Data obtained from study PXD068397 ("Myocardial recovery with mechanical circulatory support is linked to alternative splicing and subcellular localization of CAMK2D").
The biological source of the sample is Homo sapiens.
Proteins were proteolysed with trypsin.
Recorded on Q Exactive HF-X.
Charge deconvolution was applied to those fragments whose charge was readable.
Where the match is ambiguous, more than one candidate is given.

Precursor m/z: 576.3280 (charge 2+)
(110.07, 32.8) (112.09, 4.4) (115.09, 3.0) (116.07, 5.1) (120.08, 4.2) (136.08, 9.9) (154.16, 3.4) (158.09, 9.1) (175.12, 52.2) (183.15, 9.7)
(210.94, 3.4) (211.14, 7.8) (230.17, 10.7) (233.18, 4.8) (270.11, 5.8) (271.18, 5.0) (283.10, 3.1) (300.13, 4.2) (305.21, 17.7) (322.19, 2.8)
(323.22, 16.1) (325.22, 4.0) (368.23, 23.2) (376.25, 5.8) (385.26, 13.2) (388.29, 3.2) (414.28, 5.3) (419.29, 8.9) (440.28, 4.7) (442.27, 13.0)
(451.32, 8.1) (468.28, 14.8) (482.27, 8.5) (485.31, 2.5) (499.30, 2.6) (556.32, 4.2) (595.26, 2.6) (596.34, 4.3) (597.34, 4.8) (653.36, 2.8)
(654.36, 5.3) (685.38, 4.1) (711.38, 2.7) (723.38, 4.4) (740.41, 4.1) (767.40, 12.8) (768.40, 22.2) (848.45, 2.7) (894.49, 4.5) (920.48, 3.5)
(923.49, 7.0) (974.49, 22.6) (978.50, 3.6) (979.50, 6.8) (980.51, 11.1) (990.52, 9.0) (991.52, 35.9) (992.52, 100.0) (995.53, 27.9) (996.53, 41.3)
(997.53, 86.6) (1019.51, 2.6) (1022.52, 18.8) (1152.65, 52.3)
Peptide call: [TMTpro]-YQGNPLR
ID confidence: 98%
Also possible: nothing close
Mods: a TMTpro tag on the N-terminus | Elemental formula: C45[13C]7H83N13[15N]2O14 | Theoretical neutral mass: 1150.6419 Da | Share of listed intensity explained: 22% | Bonds covered: 5 of 6 | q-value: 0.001 | From protein: Attractin (ATRN, O75882) | Protein positions: 1146-1152 | Protein's organism: Homo sapiens | Neutral mass: 1150.641 Da
Fragment annotation:
| m/z | ion |
|---|---|
| 112.09 | immonium R-NH3 |
| 136.08 | immonium Y |
| 158.09 | y1-NH3 |
| 175.12 | y1 |
| 271.18 | y2-NH3 |
| 305.21 | cleaved tag |
| 368.23 | y3-NH3 |
| 385.26 | y3 |
| 440.28 | a1 |
| 468.28 | b1 |
| 482.27 | y4-NH3 |
| 499.30 | y4 |
| 556.32 | y5 |
| 596.34 | b2 |
| 653.36 | b3 |
| 767.40 | b4 |